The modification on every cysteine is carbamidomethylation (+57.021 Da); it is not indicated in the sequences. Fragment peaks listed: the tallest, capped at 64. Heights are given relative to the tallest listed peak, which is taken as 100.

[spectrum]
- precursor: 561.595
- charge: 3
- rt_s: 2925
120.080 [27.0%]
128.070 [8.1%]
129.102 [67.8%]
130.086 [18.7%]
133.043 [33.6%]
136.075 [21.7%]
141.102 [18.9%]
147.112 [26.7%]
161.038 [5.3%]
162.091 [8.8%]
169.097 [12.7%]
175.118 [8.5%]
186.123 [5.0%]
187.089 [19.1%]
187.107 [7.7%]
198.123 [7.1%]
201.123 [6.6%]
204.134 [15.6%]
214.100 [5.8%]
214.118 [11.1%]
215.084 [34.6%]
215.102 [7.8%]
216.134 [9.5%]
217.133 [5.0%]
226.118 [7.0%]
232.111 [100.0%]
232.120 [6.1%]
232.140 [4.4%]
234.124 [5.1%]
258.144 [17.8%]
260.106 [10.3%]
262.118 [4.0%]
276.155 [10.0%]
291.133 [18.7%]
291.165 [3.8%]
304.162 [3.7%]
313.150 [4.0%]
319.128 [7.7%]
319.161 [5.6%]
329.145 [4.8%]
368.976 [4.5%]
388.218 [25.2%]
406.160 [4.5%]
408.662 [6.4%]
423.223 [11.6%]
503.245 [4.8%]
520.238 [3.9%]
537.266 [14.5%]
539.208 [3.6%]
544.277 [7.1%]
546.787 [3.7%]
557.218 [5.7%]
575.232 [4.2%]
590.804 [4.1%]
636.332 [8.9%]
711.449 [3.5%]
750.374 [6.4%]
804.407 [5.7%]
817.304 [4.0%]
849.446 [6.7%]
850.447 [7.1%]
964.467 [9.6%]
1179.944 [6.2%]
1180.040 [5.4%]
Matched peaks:
147.11 y1
276.16 y2
423.22 y3
537.27 y4
636.33 y5
750.37 y6
849.45 y7
964.47 y8
546.79 y9 2+
260.11 b2
129.10 y1-H2O
130.09 y1-NH3
258.14 y2-H2O
520.24 y4-NH3
817.30 b7-NH3
408.66 b7-H2O 2+
133.04 a1
232.11 a2
186.12 VN-CO internal
187.11 DV-CO internal
198.12 SK-H2O internal
214.12 VN internal
215.10 DV internal
216.13 SK internal
234.12 NF-CO internal
262.12 NF internal
329.15 DVN internal
120.08 Imm-F
850.45 y7 13C
Best match: CVEDSKDVNVNFEK
Estimated confidence: 99%
Modified residues: only the fixed ones
Chemical formula: C70H111N19O27S
Share of listed intensity explained: 59%
Bond coverage: 10 of 13
Protein match: Prostaglandin E synthase 3 (PTGES3, Q15185)
Location: 20-33
Specificity: one end was not made by the enzyme

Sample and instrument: Taxon: Homo sapiens. Experimental condition: strain: OCI-AML5; material: cells. Digestion: trypsin. The measurements used Q Exactive HF as the mass spectrometer and HCD for fragmentation.